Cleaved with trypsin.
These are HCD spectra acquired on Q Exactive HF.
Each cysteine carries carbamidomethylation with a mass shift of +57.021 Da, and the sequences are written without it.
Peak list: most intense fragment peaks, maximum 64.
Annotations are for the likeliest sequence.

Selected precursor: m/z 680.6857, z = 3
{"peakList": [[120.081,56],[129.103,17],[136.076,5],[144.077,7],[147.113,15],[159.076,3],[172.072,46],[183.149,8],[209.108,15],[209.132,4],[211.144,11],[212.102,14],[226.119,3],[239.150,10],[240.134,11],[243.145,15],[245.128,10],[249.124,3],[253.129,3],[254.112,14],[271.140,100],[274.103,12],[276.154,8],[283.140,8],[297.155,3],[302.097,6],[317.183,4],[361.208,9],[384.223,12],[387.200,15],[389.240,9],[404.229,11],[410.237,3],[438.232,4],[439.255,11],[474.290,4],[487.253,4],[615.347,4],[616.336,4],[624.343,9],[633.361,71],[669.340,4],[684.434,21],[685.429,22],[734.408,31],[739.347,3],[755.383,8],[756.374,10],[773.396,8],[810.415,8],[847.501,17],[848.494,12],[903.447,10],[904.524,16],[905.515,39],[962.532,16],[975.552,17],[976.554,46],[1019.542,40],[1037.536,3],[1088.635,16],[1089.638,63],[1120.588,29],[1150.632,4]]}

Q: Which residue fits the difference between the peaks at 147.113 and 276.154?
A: Delta = 129.041; match: glutamate (E) (residue mass 129.043).

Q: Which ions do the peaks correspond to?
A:
  147.113 y1
  276.154 y2
  389.240 y3
  633.361 y5
  317.183 y5++
  734.408 y6
  847.501 y7
  1019.542 y9
  1120.588 y10
  404.229 b3
  773.396 b7
  387.200 b7++
  129.103 y1-H2O
  615.347 y5-H2O
  616.336 y5-NH3
  239.150 b2-H2O
  240.134 b2-NH3
  120.081 b2-H2O++
  669.340 b6-NH3
  755.383 b7-H2O
  756.374 b7-NH3
  274.103 int(TGD)
  283.140 int(PNA)
  487.253 int(PFIE)

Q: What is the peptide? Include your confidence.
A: QKFPNASFTGDLTPFIEK (confident)
Likely interfering peptide: NGVLAGYPLIDVK, charge 2, m/z 679.89; its peaks: b2 172.072, b3 271.140, y3 361.208, b4 384.223, y4 474.290, y6 684.434, y9 975.552, y10 1088.635